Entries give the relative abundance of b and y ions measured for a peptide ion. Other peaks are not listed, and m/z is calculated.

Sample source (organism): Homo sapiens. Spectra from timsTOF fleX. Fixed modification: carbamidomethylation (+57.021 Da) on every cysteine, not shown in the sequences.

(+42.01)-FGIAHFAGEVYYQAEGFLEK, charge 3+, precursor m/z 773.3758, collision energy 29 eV
673.835 53 "y11++"; 843.415 71 "b8"; 863.399 100 "b15++"; 965.444 57 "b17++"; 972.457 19 "b9"

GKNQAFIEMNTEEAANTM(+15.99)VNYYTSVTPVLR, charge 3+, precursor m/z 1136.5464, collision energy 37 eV
484.324 64 "y4"; 585.372 51 "y5"; 646.331 46 "b6"; 684.440 47 "y6"; 771.472 23 "y7"; 782.359 26 "b14++"; 872.520 22 "y8"; 888.457 26 "b8"; 925.423 71 "b17++"; 998.941 58 "b18++";
1035.583 55 "y9"; 1048.475 24 "b19++"; 1105.496 59 "b20++"; 1187.028 67 "b21++"; 1198.647 38 "y10"; 1268.560 25 "b22++"; 1312.690 27 "y11"; 1319.083 100 "b23++"; 1325.112 52 "y23++"; 1412.134 77 "b25++"

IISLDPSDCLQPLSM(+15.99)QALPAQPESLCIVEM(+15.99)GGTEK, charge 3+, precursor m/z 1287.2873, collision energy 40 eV
491.246 54 "y5"; 638.281 78 "y6"; 767.324 89 "y7"; 931.437 100 "y17++"; 1023.498 74 "y19++"; 1242.604 15 "b11"; 1261.103 48 "y23++"; 1309.629 47 "y24++"; 1565.719 11 "y14"

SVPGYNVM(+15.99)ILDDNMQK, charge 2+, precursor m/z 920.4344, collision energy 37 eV
618.288 44 "b6"; 750.309 20 "y6"; 863.393 61 "y7"; 864.392 48 "b8"; 976.477 94 "y8"; 977.476 100 "b9"; 1222.581 65 "y10"

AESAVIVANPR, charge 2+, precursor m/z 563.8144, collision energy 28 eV
288.119 34 "b3"; 359.156 21 "b4"; 386.215 13 "y3"; 457.252 35 "y4"; 458.225 23 "b5"; 556.320 61 "y5"; 571.309 26 "b6"; 669.404 100 "y6"; 670.377 20 "b7"; 741.414 25 "b8";
768.473 39 "y7"; 839.510 21 "y8"; 926.542 36 "y9"